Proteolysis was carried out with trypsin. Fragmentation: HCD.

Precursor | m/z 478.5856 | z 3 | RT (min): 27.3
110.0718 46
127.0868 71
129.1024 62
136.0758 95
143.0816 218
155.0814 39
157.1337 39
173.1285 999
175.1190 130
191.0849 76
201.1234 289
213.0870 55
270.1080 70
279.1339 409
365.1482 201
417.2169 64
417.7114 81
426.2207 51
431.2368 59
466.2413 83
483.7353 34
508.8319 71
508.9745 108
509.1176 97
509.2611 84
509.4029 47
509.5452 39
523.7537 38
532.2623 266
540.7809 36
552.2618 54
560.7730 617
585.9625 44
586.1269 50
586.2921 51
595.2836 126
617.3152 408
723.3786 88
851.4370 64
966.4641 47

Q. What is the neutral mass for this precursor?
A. Computed: 1432.735 Da. Method: (m/z − 1.00728) × 3.

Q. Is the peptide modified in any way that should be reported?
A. No modifications to list.

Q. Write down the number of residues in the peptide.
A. Its length is 12 residues.

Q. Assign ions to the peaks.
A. 175.1190 is y(1) +R; 466.2413 is y(3) +YQ; 595.2836 is y(4) +E; 723.3786 is y(5) +K; 851.4370 is y(6) +Q; 426.2207 is y(6) 2+; 966.4641 is y(7) +D; 483.7353 is y(7) 2+; 532.2623 is y(8) 2+ +P; 560.7730 is y(9) 2+ +G; 617.3152 is y(10) 2+ +I; 201.1234 is b(2) +SL; 417.2169 is y(6)-H2O 2+; 417.7114 is y(6)-NH3 2+; 523.7537 is y(8)-NH3 2+; 552.2618 is y(9)-NH3 2+; 173.1285 is a(2); 127.0868 is internal GP-CO; 155.0814 is internal GP; 213.0870 is internal PD; 270.1080 is internal GPD; 136.0758 is imm. Y

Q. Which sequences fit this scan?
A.
1. SLIGPDQKEYQR, probability 0.99